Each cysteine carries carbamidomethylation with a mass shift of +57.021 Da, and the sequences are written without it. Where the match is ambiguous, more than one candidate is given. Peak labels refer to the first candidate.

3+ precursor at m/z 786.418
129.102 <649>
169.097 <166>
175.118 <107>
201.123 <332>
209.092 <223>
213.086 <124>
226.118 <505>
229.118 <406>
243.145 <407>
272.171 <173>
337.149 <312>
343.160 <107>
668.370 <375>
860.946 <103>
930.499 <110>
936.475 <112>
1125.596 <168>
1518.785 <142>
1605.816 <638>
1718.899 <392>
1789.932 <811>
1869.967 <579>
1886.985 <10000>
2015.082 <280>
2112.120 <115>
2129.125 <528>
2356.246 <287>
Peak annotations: [(169.097, "int. PA"), (175.118, "y1"), (201.123, "a2"), (229.118, "b2"), (243.145, "int. NK"), (272.171, "y2"), (343.160, "b3"), (930.499, "y7-NH3"), (1518.785, "y12"), (1605.816, "y13"), (1718.899, "y14"), (1789.932, "y15"), (1869.967, "y16-NH3"), (1886.985, "y16"), (2015.082, "y17"), (2129.125, "y18")]
Plausible peptides: {"VENKPALSSNEQLCFLVRPR": "90%"}
PTMs: only the fixed ones
Formula: C102H169N31O31S
Calculated mass: 2356.2321 Da
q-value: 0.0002
Observed mass: 2356.232 Da
Order not fixed by the main ion series: V1-E2, S9-R18

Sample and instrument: The sample: material: cells. The digestion used trypsin. Acquired on Orbitrap Fusion Lumos.